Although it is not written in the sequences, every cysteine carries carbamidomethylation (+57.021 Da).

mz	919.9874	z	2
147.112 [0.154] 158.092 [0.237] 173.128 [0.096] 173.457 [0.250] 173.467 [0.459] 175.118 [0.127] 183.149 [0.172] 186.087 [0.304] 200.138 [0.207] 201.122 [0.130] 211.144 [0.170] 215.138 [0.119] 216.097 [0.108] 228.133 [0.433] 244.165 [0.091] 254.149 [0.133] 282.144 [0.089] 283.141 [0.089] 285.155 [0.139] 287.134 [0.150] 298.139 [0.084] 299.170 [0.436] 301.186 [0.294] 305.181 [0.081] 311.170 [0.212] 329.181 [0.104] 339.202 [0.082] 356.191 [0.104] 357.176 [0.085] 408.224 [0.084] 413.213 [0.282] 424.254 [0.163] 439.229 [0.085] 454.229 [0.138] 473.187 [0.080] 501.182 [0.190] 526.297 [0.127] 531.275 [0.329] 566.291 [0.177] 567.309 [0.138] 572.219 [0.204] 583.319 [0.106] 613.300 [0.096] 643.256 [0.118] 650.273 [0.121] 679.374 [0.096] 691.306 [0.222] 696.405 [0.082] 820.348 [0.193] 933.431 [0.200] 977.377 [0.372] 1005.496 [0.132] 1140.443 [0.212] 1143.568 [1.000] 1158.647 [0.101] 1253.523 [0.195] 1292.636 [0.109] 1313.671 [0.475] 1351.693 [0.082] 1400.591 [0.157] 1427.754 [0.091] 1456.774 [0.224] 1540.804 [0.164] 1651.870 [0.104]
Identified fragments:
mz,ion
147.112,y(1) +K
305.181,y(3) +AS
531.275,y(5) +PE
691.306,y(6) +C
820.348,y(7) +E
933.431,y(8) +I
1143.568,y(10) +PI
1313.671,y(12) +GL
1540.804,y(14) +NI
186.087,b(2) +NA
299.170,b(3) +I
413.213,b(4) +N
526.297,b(5) +I
583.319,b(6) +G
696.405,b(7) +L
282.144,b(3)-NH3
566.291,b(6)-NH3
679.374,b(7)-NH3
158.092,a(2)
183.149,int LP-CO
200.138,int IN-CO
211.144,int LP
228.133,int IN
285.155,int NIG
298.139,int PEA
613.300,int PIIEC
Proposed sequence: NAINIGLPIIECPEASK
Posterior probability: 99%
Mods: only the fixed ones
Theoretical neutral mass: 1837.9608 Da
Error: -0.3 ppm
Cleavages seen: 12 of 16
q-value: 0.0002
Order taken from the database: N1-A2, P8-I9, P13-E14, A15-S16

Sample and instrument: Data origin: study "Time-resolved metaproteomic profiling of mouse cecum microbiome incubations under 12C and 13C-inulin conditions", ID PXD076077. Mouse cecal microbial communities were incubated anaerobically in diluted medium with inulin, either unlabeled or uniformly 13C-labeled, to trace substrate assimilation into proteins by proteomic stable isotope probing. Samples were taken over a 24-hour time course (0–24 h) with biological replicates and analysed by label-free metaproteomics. Proteins were cut into peptides with trypsin. Measured on Orbitrap Fusion (HCD).